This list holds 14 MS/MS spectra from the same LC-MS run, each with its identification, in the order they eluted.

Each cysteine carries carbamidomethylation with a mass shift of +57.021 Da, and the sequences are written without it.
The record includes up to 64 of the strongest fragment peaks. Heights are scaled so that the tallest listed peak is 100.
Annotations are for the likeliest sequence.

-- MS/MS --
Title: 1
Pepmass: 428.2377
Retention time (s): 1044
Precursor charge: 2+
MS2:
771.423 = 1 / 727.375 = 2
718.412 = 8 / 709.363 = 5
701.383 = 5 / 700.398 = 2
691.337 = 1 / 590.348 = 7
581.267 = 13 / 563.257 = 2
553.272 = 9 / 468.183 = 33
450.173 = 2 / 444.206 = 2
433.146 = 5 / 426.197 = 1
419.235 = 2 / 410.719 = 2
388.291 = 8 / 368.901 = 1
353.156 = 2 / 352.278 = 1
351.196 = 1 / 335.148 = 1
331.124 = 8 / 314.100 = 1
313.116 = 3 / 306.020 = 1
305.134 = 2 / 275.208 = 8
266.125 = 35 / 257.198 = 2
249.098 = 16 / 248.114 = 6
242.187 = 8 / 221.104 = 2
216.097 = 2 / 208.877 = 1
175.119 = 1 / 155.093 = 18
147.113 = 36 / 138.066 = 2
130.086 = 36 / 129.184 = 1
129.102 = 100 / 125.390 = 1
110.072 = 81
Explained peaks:
immonium H 110.072
y1-18 129.102
y1-17 130.086
y1 147.113
int QS 216.097
int LK 242.187
b2-18 248.114
b2-17 249.098
y2-18 257.198
b2 266.125
y2 275.208
int QSD-18 313.116
int QSD 331.124
b3-18 335.148
y6-17^2+ 351.196
b3 353.156
y3 388.291
precursor-18^2+ 419.235
int QSDL 444.206
b4-18 450.173
b4 468.183
a5 553.272
b5-18 563.257
b5 581.267
y5 590.348
y6-18 700.398
y6-17 701.383
b6 709.363
y6 718.412
Leading candidate: HQSDLKK
Est. probability: 99%
Bonds covered: 6 of 6 | Protein's organism: Homo sapiens | Measured neutral mass: 854.461 Da

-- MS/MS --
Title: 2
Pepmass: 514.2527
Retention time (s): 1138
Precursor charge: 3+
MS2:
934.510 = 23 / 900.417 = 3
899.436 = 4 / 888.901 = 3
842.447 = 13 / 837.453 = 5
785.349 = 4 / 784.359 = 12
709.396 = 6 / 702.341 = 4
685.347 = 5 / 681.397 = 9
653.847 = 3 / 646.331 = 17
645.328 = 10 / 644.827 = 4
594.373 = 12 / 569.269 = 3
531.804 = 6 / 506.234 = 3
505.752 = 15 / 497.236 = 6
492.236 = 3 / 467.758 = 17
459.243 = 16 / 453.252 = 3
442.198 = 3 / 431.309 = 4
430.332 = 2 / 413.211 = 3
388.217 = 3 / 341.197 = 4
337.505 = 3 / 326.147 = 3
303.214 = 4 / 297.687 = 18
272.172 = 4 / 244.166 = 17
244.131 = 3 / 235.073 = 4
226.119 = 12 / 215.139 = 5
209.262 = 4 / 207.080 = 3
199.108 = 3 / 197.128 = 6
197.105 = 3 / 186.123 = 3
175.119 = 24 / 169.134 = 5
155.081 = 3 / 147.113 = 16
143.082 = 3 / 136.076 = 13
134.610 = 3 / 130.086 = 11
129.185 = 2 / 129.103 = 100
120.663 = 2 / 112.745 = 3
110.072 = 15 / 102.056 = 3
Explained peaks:
immonium E 102.056
immonium Y 136.076
y1 175.119
a2 207.080
b2 235.073
y4^2+ 297.687
y2 303.214
y3 431.309
y7-17^2+ 459.243
y7^2+ 467.758
y8^2+ 531.804
y4 594.373
y10-18^2+ 644.827
y10-17^2+ 645.328
y10^2+ 653.847
y5 709.396
y6 837.453
y7 934.510
Leading candidate: M[+15.9949]SEDKPQDYKKR
Est. probability: 99%
Bonds covered: 9 of 11 | Protein's organism: Homo sapiens | Measured neutral mass: 1539.736 Da

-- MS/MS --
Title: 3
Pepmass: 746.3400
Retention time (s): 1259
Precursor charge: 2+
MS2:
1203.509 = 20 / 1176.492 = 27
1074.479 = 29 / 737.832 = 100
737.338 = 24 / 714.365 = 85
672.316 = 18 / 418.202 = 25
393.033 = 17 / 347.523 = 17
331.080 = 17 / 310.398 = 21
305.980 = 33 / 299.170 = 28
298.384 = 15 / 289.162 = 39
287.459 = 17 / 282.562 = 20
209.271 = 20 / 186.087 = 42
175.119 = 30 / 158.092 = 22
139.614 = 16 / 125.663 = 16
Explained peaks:
a2 158.092
y1 175.119
b2 186.087
y2 289.162
b3 299.170
y3 418.202
y5-17 672.316
precursor-18^2+ 737.338
precursor-17^2+ 737.832
b10 1074.479
y10-17 1176.492
b11 1203.509
Leading candidate: NALSSENSRDENR
Est. probability: 90%
Bonds covered: 5 of 12 | Protein's organism: Homo sapiens | Measured neutral mass: 1490.665 Da

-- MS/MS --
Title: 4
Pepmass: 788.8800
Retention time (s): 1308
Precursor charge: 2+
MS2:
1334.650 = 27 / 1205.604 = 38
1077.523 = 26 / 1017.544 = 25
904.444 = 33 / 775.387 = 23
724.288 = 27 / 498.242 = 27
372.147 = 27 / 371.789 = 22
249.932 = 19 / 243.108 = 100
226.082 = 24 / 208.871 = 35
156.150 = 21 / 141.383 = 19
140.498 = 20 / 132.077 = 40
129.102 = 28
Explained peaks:
y1-18 129.102
b2-17 226.082
b2 243.108
b3 372.147
y7 904.444
y8 1017.544
y10 1205.604
y11 1334.650
Leading candidate: NQESTLEENRQTK
Est. probability: 90%
Bonds covered: 4 of 12 | Protein's organism: Homo sapiens | Measured neutral mass: 1575.745 Da

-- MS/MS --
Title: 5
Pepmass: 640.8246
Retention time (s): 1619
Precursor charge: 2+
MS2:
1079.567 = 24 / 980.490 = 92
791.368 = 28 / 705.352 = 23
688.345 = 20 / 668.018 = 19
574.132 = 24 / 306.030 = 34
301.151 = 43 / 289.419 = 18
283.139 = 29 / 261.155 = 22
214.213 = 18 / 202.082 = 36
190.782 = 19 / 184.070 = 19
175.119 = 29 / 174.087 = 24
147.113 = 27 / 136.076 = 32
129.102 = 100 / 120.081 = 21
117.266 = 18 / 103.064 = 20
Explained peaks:
immonium F 120.081
y1-18 129.102
y1 147.113
a2 174.087
b2-18 184.070
b2 202.082
y2 261.155
b3-18 283.139
b3 301.151
y6-17 688.345
y8 980.490
y9 1079.567
Leading candidate: NSVFQQGMKNK
Est. probability: 90%
Bonds covered: 4 of 10 | Measured neutral mass: 1279.635 Da

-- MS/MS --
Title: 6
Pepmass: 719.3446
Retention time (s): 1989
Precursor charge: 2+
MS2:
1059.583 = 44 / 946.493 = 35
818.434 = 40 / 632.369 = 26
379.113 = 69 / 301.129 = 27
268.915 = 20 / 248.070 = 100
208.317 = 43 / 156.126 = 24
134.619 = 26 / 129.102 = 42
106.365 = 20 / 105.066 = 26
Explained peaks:
b2 248.070
b3 379.113
y5 632.369
y7 818.434
y8 946.493
y9 1059.583
Leading candidate: SCMLQADSEKLR
Est. probability: 90%
Bonds covered: 5 of 11 | Measured neutral mass: 1436.675 Da

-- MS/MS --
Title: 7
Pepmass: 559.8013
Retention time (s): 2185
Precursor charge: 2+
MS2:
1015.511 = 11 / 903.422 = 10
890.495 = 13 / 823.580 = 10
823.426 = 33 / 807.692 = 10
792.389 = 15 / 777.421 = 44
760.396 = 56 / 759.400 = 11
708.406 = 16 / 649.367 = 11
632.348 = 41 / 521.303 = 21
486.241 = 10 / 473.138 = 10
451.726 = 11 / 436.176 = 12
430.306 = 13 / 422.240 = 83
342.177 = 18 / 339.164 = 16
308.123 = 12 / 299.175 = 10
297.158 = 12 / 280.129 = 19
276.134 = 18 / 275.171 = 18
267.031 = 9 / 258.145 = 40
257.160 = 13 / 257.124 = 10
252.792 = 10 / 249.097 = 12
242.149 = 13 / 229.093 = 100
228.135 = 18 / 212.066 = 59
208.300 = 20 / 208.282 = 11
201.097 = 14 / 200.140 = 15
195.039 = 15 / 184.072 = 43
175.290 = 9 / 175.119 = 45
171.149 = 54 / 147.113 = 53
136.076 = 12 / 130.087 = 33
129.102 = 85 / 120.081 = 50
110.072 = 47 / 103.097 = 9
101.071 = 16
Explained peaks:
immonium Q 101.071
immonium F 120.081
y1-18 129.102
y1-17 130.087
y1 147.113
int NI-28 200.140
a2 201.097
b2-17 212.066
int NI 228.135
b2 229.093
int IQ 242.149
int QQ 257.124
y2-18 257.160
y2-17 258.145
y2 275.171
int FQ 276.134
b3 342.177
y3 422.240
y4 521.303
y5-17 632.348
y5 649.367
y6-17 760.396
y6 777.421
Leading candidate: NNIQQVFQK
Est. probability: 99%
Bonds covered: 7 of 8 | Protein's organism: Homo sapiens | Measured neutral mass: 1117.588 Da

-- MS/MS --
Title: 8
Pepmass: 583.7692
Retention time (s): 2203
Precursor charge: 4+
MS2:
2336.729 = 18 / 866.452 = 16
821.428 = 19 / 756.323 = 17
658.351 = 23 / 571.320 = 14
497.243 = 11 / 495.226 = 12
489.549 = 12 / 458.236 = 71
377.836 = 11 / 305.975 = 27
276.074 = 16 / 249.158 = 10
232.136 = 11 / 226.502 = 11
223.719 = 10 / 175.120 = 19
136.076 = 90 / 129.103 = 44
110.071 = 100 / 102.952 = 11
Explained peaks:
immonium H 110.071
immonium Y 136.076
y1 175.120
y2 232.136
y4 458.236
b4-18 497.243
y5 571.320
y6 658.351
b13^2+ 756.323
y7 821.428
Leading candidate: KDDRDASFHCAAHYSLPEGR
Est. probability: 90%
Bonds covered: 6 of 19 | Protein's organism: Homo sapiens | Measured neutral mass: 2331.048 Da

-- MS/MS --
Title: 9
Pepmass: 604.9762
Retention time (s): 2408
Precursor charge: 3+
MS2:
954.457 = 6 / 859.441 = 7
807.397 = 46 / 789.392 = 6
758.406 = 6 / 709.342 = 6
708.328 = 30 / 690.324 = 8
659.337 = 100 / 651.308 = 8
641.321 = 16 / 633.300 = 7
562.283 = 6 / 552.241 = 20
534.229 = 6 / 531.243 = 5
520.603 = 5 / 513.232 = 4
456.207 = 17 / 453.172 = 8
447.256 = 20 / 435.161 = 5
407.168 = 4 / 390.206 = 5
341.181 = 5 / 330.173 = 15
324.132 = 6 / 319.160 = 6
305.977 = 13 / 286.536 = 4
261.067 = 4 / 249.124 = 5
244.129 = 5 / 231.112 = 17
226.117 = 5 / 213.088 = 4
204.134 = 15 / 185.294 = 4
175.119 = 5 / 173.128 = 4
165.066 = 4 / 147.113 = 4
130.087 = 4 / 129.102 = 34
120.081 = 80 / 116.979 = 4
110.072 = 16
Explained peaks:
immonium H 110.072
immonium F 120.081
y1-18 129.102
y1-17 130.087
y1 147.113
y2 204.134
int PD 213.088
int FT-18 231.112
int DK 244.129
int FT 249.124
y3 319.160
b3 324.132
y6^2+ 330.173
int PDK 341.181
b4-18 435.161
y4 447.256
b4 453.172
int PDKD 456.207
int PDKDG 513.232
b5-18 534.229
b5 552.241
y5 562.283
b6-18 633.300
y6-18 641.321
b6 651.308
y6 659.337
b7-18 690.324
b7 708.328
y7 758.406
b8-18 789.392
b8 807.397
y8 859.441
b9 954.457
Leading candidate: EGHEVVGVFTVPDKDGK
Est. probability: 99%
Bonds covered: 14 of 16 | Protein's organism: Homo sapiens | Measured neutral mass: 1811.907 Da

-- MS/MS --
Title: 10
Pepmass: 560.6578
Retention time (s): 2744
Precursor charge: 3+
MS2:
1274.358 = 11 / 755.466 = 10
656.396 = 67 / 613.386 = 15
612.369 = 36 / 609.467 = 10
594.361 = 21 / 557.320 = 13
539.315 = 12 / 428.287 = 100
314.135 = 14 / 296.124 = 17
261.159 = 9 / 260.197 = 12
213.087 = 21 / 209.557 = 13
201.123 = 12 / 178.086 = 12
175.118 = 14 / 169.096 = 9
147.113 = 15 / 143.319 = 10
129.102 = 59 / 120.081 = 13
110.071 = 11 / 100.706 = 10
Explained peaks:
y1-18 129.102
y1 147.113
int PA 169.096
int TV 201.123
int PD 213.087
y2 260.197
int PDT-18 296.124
int PDT 314.135
y4 428.287
y5-18 539.315
b6-18 594.361
b6 612.369
y6 656.396
y7 755.466
Leading candidate: ELKAAVPDTVVEPALK
Est. probability: 90%
Bonds covered: 6 of 15 | Protein's organism: Homo sapiens | Measured neutral mass: 1678.952 Da

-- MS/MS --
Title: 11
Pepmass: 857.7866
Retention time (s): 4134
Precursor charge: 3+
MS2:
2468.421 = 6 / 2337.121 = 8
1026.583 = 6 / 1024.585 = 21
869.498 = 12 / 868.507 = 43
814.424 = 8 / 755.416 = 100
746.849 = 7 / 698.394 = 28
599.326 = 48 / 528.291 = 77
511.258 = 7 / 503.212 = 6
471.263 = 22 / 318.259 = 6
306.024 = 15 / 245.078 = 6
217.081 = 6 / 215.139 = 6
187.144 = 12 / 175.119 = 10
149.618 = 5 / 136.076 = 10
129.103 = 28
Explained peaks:
immonium Y 136.076
y1 175.119
int IT-28 187.144
int IT 215.139
int TD 217.081
int DE 245.078
y4 471.263
y5-17 511.258
y5 528.291
y6 599.326
y7 698.394
y8 755.416
y9 868.507
y11 1024.585
Leading candidate: GGYDVEIKNITDELGVLGVAGPQAR
Est. probability: 90%
Bonds covered: 8 of 24 | Protein's organism: Homo sapiens | Measured neutral mass: 2570.338 Da

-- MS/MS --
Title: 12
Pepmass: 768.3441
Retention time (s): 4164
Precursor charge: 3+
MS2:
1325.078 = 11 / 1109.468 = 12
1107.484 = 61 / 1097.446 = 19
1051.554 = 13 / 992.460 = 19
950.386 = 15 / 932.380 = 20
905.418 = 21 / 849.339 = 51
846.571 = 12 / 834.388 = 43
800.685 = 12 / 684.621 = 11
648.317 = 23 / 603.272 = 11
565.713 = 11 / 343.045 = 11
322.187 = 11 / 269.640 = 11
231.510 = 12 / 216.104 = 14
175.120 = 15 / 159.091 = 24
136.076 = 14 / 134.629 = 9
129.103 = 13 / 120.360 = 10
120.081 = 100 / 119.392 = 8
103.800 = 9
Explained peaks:
immonium F 120.081
immonium Y 136.076
immonium W 159.091
y1 175.120
y2 322.187
b5 603.272
y4 648.317
y5 834.388
b7 849.339
y6 905.418
b8-18 932.380
b8 950.386
y7 992.460
b9 1097.446
y8 1107.484
Leading candidate: RETDTMDTFVDSAWYYFR
Est. probability: 99%
Bonds covered: 11 of 17 | Protein's organism: Homo sapiens | Measured neutral mass: 2302.010 Da

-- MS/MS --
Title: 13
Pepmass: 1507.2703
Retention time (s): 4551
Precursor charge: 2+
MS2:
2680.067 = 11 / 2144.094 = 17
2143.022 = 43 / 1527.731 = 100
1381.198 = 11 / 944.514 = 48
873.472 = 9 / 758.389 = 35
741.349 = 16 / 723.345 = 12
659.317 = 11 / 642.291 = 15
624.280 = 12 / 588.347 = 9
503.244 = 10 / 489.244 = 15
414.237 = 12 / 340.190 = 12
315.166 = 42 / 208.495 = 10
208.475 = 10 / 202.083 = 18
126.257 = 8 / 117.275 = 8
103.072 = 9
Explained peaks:
b2 202.083
b3 315.166
b4 414.237
y4 489.244
b7-17 642.291
b7 659.317
b8-17 741.349
b8 758.389
y8 873.472
y9 944.514
y15 1527.731
Leading candidate: SNLVGMGVIPLEYLPGENADALGLTGQER
Est. probability: 90%
Bonds covered: 9 of 28 | Protein's organism: Homo sapiens | Measured neutral mass: 3012.526 Da

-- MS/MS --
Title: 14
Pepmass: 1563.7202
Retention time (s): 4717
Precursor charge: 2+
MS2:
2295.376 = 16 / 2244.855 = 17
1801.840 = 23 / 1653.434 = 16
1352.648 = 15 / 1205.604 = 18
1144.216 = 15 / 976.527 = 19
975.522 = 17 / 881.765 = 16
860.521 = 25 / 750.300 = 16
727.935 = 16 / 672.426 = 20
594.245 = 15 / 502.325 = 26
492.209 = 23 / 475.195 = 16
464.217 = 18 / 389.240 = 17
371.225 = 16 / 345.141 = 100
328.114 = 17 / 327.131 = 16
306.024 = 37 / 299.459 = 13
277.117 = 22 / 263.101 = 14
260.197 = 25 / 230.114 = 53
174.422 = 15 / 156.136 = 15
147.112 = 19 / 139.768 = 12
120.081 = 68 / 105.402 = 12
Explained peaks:
immonium F 120.081
y1 147.112
b2 230.114
y2 260.197
int DF 263.101
int FE 277.117
b3-18 327.131
b3-17 328.114
b3 345.141
y3-18 371.225
y3 389.240
a4 464.217
b4 492.209
y4 502.325
y6 672.426
Leading candidate: TQDFFETETNLADDFFTEDTSGLLELK
Est. probability: 90%
Bonds covered: 8 of 26 | Protein's organism: Homo sapiens | Measured neutral mass: 3125.426 Da

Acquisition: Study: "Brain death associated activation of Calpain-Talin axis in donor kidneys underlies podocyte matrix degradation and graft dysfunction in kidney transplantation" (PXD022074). This one is from Homo sapiens. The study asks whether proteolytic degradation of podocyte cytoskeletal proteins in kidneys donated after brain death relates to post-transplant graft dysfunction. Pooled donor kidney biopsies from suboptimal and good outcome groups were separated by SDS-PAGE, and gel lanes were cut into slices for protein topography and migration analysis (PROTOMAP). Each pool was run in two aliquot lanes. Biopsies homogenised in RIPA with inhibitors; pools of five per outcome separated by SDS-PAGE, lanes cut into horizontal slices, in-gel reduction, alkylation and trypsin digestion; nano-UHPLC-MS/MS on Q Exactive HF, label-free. Sample details: run type: fraction series; material: kidney cortex biopsy, pooled; fraction: gel slice 08. Enzyme: trypsin. Measurements were performed with Q Exactive HF as the instrument.